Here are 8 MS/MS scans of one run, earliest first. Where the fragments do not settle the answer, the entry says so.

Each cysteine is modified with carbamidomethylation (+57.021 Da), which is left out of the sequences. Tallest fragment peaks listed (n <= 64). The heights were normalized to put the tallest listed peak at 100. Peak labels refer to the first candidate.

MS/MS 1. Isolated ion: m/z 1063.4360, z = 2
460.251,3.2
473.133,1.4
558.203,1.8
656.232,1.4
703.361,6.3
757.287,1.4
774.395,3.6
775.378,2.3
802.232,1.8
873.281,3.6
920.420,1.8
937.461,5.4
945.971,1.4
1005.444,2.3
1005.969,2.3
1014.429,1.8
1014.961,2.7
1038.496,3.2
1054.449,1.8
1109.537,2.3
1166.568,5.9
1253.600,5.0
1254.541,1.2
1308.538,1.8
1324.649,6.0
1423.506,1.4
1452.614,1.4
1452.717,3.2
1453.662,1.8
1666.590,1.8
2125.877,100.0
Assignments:
  2125.877 parent
  703.361 y6
  1324.649 y13
  1166.568 y11
  937.461 y8
  1253.600 y12
  774.395 y7
  873.281 b9
  460.251 y4
  1038.496 y9
  1109.537 y10
  802.232 b8
  920.420 y8-NH3
  1014.429 parent-H3PO4(2+)
  1054.449 parent-H2O(2+)
  1666.590 b17
  1423.506 b15
Candidate sequences:
1. TSS(+79.97)GNM(+15.99)GAASGATYAGWQGQK, probability 0.45
2. TS(+79.97)SGNM(+15.99)GAASGATYAGWQGQK, probability 0.25
3. T(+79.97)SSGNM(+15.99)GAASGATYAGWQGQK, probability 0.15
The doubt is over which residue is modified.

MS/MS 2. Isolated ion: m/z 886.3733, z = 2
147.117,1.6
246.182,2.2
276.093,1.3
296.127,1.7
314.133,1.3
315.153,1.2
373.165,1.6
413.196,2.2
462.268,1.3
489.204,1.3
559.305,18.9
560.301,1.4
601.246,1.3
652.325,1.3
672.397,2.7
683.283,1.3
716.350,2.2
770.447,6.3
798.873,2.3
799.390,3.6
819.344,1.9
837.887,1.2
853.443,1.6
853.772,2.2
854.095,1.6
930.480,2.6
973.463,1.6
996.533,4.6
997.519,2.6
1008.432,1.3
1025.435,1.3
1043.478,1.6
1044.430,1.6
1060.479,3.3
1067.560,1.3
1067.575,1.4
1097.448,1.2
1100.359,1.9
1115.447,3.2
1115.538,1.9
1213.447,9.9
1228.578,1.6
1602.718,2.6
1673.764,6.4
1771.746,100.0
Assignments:
  1771.746 parent
  559.305 y5
  1213.447 b11
  672.397 y6
  930.480 y8
  246.182 y2
  1100.359 b10
  1228.578 y11-H3PO4
Candidate sequences:
1. APGGYNS(+79.97)DEEIPSEVK, probability 0.50
2. APGGY(+79.97)NSDEEIPSEVK, probability 0.40
The doubt is over which residue is modified.

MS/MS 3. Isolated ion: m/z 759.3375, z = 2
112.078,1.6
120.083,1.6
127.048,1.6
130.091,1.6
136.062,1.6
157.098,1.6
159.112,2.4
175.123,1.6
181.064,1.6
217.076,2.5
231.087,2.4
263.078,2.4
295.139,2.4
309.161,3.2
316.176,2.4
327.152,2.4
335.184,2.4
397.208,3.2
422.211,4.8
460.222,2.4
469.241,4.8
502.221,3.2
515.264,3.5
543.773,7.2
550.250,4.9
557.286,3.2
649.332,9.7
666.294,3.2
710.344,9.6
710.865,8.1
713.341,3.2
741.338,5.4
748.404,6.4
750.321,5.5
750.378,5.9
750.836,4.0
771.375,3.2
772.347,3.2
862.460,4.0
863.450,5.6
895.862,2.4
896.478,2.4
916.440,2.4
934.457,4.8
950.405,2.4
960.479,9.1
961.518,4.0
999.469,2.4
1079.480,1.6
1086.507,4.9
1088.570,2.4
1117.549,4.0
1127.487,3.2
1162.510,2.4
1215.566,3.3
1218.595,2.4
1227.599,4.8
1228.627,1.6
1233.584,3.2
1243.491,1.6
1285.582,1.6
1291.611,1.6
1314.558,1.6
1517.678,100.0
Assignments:
  1517.678 parent
  649.332 y5
  710.344 parent-H3PO4(2+)
  960.479 y8
  543.773 y10-H3PO4(2+)
  748.404 y6
  750.321 parent-H2O(2+)
  1086.507 y10-H3PO4
  422.211 y3
  750.836 parent-NH3(2+)
  515.264 y9-H3PO4(2+)
  1233.584 y11-H3PO4
  666.294 y11(2+)
  771.375 b8-H3PO4
  1127.487 y9
  460.222 b5-H3PO4
  159.112 a2
  950.405 b9-H2O
  120.083 imm F
  1243.491 b11
  1314.558 y11-NH3
Candidate sequences:
1. VSFGS(+79.97)PDVVQM(+15.99)QK, probability 0.99

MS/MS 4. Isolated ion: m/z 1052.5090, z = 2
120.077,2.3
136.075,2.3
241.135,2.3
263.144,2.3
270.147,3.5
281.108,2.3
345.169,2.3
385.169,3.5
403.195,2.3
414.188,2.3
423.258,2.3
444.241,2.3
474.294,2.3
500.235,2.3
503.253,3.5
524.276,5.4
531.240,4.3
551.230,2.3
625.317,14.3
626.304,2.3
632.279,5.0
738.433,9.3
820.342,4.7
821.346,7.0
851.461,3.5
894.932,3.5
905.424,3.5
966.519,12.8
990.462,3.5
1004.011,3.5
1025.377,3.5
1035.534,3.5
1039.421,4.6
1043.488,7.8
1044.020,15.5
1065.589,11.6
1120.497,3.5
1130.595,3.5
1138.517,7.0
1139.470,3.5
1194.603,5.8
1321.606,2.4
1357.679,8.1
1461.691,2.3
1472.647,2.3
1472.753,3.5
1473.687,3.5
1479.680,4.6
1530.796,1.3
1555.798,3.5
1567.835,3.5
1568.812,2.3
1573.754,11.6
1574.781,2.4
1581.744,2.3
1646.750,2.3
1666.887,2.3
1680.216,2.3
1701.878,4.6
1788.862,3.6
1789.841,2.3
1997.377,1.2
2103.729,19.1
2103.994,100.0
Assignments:
  2103.994 parent
  966.519 y8
  1573.754 y13
  1065.589 y9
  1357.679 y11
  1043.488 parent-H2O(2+)
  524.276 y4
  632.279 b6
  1039.421 b9
  1479.680 b13
  531.240 b5
  1788.862 y15
  385.169 b4-H2O
  894.932 y15(2+)
  1120.497 b10-H2O
  136.075 imm Y
  1461.691 b13-H2O
Candidate sequences:
1. DTVSQTDYEVDLITTFTR, probability 0.90

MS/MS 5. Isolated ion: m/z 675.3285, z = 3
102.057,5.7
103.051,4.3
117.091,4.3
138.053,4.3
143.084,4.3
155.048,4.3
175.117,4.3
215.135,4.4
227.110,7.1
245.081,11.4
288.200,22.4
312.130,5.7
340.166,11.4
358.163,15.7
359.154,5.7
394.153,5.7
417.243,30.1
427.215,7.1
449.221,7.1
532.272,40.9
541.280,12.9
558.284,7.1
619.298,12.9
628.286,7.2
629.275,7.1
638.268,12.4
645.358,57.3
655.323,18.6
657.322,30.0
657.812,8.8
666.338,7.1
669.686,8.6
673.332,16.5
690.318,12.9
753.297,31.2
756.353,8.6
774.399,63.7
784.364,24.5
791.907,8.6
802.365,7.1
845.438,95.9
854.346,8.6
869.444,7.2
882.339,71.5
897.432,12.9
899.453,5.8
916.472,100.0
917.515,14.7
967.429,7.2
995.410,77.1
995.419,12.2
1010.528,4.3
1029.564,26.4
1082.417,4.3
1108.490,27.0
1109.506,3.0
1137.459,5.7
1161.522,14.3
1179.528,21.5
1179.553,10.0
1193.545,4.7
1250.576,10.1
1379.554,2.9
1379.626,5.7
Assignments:
  916.472 y8
  845.438 y7
  882.339 b8
  774.399 y6
  645.358 y5
  532.272 y4
  753.297 b7
  417.243 y3
  1108.490 b10
  1029.564 y9
  784.364 b8-H3PO4
  288.200 y2
  1179.528 b11
  655.323 b7-H3PO4
  358.163 IDE internal
  1161.522 b11-H2O
  541.280 b11-H3PO4(2+)
  690.318 b13(2+)
  897.432 b9-H3PO4
  638.268 b6
  995.419 b9
  1250.576 b12
  854.346 a8
  967.429 a9
  227.110 b2-NH3
  449.221 b9-H3PO4(2+)
  899.453 y8-NH3
  1379.626 b13
  175.117 y1
  1010.528 b10-H3PO4
Candidate sequences:
1. SRS(+79.97)GGIDELLAAEIDEIR, probability 0.60
2. S(+79.97)RSGGIDELLAAEIDEIR, probability 0.40
The doubt is over which residue is modified.

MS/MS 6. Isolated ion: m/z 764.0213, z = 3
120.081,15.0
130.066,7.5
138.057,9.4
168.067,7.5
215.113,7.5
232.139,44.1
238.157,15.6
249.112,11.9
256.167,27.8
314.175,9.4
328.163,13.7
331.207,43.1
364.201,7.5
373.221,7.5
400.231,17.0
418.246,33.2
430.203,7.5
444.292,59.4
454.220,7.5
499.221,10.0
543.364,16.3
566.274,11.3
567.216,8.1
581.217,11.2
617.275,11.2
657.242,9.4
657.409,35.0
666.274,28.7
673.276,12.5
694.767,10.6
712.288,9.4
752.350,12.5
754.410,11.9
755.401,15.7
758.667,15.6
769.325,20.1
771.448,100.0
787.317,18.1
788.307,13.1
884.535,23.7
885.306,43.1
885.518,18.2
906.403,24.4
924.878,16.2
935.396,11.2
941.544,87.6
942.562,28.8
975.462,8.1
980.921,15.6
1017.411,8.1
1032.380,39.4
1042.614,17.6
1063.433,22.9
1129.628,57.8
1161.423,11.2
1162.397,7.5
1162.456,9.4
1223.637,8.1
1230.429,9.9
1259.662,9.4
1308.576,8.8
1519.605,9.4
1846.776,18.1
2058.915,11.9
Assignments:
  771.448 y7
  941.544 y9
  444.292 y4
  1129.628 y11
  232.139 y2
  331.207 y3
  885.306 b9
  1032.380 b10
  657.409 y6
  884.535 y8
  1063.433 b11-H3PO4
  787.317 b9-H3PO4
  1846.776 b18
  1042.614 y10
  543.364 y5
  120.081 imm F
  328.163 NNV internal
  754.410 y7-NH3
  2058.915 b20
  581.217 b11(2+)
  1161.423 b11
  694.767 b14-H2O(2+)
  499.221 b5-H3PO4
  1230.429 b12-H2O
  1519.605 b15
  215.113 y2-NH3
  430.203 b4
Candidate sequences:
1. RGESS(+79.97)SSGGFESTGLNNVIVGR, probability 0.40
2. RGESSS(+79.97)SGGFESTGLNNVIVGR, probability 0.30
3. RGESSSS(+79.97)GGFESTGLNNVIVGR, probability 0.20
The doubt is over which residue is modified.

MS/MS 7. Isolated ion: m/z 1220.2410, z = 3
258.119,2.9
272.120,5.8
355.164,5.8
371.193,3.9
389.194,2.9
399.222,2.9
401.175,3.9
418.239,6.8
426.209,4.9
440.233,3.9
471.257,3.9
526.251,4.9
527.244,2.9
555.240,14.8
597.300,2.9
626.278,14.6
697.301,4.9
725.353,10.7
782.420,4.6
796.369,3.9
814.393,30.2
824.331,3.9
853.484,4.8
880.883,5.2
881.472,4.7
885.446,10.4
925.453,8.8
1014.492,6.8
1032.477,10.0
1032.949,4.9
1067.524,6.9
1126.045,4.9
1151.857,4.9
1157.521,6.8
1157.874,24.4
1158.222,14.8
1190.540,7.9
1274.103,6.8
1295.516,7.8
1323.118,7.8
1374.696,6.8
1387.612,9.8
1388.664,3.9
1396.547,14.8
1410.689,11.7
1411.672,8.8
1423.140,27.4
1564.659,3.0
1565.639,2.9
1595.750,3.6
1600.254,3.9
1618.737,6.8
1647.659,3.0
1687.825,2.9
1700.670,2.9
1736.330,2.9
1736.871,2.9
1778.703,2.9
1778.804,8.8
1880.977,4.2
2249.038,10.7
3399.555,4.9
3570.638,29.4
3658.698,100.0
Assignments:
  3658.698 parent
  814.393 y9
  1423.140 b27(2+)
  555.240 PGAEAE internal
  1396.547 b12
  1410.689 y15
  2249.038 b21
  885.446 y10
  1032.477 b19(2+)
  1778.804 b16
  1295.516 b11
  1323.118 b25(2+)
  1014.492 y11
  355.164 EAPG internal
  880.883 b16-H2O(2+)
  526.251 PEAVE internal
  3399.555 b33
  371.193 y4-H2O
  796.369 y9-H2O
  1600.254 b31(2+)
  1564.659 b14
  1647.659 b15-H2O
  1736.330 b35-H3PO4(2+)
  399.222 b4
Candidate sequences:
1. VEVAEEARS(+79.97)EDTPATIGEVGKPEAVEAPGAEAEAVA, probability 0.80
2. VEVAEEARSEDT(+79.97)PATIGEVGKPEAVEAPGAEAEAVA, probability 0.05
The doubt is over which residue is modified.

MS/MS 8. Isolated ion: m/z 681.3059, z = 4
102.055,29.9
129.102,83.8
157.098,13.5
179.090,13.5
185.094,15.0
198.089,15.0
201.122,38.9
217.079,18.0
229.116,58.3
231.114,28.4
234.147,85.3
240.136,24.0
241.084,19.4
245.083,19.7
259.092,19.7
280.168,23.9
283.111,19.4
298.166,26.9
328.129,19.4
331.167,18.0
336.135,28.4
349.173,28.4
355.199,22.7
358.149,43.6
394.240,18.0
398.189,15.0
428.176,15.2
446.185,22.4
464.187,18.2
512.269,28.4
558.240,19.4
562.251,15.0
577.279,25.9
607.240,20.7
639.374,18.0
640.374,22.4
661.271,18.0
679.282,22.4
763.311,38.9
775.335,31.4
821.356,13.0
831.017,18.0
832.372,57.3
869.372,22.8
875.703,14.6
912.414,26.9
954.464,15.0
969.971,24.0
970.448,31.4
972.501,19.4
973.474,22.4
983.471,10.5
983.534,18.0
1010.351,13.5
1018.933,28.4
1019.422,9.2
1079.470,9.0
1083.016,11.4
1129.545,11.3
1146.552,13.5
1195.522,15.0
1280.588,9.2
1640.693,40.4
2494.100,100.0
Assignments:
  2494.100 y21
  234.147 y2
  129.102 y1-H2O
  229.116 b2
  201.122 a2
  763.311 y12(2+)
  775.335 y7-H3PO4
  102.055 imm E
  349.173 y3
  512.269 PSIVD internal
  1018.933 y17(2+)
  912.414 y8-H3PO4
  577.279 y5
  355.199 EKP internal
  446.185 y4-H2O
  558.240 b5
  331.167 y3-H2O
  821.356 y14-H3PO4(2+)
Candidate sequences:
1. VEEAEKPSIVDEEEKHS(+79.97)EIDDSK, probability 0.90

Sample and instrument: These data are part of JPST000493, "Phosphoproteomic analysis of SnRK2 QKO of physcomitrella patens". Sample details: organism: Physcomitrella patens. enzyme=trypsin. Instrument = TripleTOF 5600.